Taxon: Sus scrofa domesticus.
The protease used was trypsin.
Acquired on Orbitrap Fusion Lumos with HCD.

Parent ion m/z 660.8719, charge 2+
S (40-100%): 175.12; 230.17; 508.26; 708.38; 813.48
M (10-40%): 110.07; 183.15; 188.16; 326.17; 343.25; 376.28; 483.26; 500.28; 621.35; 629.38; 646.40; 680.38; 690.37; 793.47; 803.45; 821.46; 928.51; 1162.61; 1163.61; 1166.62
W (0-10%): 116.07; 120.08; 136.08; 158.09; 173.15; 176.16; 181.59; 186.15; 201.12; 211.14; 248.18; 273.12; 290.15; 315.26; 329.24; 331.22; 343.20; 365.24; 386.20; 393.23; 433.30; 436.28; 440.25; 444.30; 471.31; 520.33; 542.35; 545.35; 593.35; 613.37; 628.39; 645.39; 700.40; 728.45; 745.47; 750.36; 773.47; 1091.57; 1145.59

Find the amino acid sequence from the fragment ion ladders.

The precursor ion at m/z 660.8719 carries charge 2+, so its neutral mass is 1319.729 Da.

Stepping through the y ions from the C-terminus, beginning from water plus a proton (19.018):
y1 175.12: +156.10 = R
y2 290.15: +115.03 = D
y4 500.28: +210.13 = a gap consistent with L/I + P
y5 613.37: +113.09 = L/I
y6 700.40: +87.03 = S
y7 813.48: +113.08 = L/I
y8 928.51: +115.03 = D
MH+ - last y ion: 392.23 = Y with the terminal +229.16

b series, N-terminal residue first, counted from a proton (1.007):
b1 393.23: +392.22 = Y with the terminal +229.16
b2 508.26: +115.03 = D
b3 621.35: +113.09 = L/I
b4 708.38: +87.03 = S
b5 821.46: +113.08 = L/I

From these steps alone: (tmt)-YDLSL[210.13 Da]DR. Mass does not tell L from I, so L stands for either.

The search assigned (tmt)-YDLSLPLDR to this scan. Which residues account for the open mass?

The gap of 210.13 is PL, calculated 210.137.
The peptide's calculated mass is 1319.729 Da.

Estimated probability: 99%
What each peak is: {"imm. Y": 136.08, "y1-NH3": 158.09, "y1": 175.12, "internal LP-CO": 183.15, "internal LS": 201.12, "internal LP": 211.14, "tag ion": 230.17, "y2-NH3": 273.12, "y2": 290.15, "internal PLD": 326.17, "a1": 365.24, "y3-NH3": 386.20, "b1": 393.23, "y4-NH3": 483.26, "y4": 500.28, "b2": 508.26, "a3": 593.35, "y5": 613.37, "b3": 621.35, "a4": 680.38, "b4-H2O": 690.37, "y6": 700.40, "b4": 708.38, "a5": 793.47, "b5-H2O": 803.45, "y7": 813.48, "b5": 821.46, "y8": 928.51}